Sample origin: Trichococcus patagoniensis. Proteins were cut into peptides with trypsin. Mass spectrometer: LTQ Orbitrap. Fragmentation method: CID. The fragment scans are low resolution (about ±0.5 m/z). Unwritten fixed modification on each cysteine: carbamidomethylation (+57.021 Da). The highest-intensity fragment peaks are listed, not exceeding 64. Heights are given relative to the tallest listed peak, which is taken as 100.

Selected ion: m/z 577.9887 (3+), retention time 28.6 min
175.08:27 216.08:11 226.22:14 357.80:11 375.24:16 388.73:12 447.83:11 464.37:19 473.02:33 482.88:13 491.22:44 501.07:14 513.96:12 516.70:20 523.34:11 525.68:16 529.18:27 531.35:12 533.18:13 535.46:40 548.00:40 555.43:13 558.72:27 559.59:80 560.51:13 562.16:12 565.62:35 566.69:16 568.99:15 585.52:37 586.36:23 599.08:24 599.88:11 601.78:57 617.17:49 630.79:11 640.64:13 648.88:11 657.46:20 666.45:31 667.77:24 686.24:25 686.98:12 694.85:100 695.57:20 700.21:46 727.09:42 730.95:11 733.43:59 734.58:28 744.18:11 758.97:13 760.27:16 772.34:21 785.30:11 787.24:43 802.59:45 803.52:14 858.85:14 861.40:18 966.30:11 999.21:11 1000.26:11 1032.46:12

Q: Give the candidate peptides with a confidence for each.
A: GASKGEGLGNKFLANIR [99%]

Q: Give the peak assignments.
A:
  175.08 y1
  586.36 y5
  733.43 y6
  861.40 y7
  516.70 y9++
  601.78 y11++
  666.45 y12++
  694.85 y13++
  758.97 y14++
  802.59 y15++
  535.46 y15+++
  216.08 b3
  700.21 b8
  630.79 b13++
  491.22 b11-H2O++
  734.58 y6 iso1

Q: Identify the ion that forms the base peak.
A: What appears at m/z 694.85 is y13++, namely the last 13 residues (GEGLGNKFLANIR), charge 2+.

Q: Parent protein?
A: Ribosome-binding ATPase YchF (ychF, A0A2T5IIE0), residues 79 to 95.

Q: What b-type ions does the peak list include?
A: b3, b8 and b13.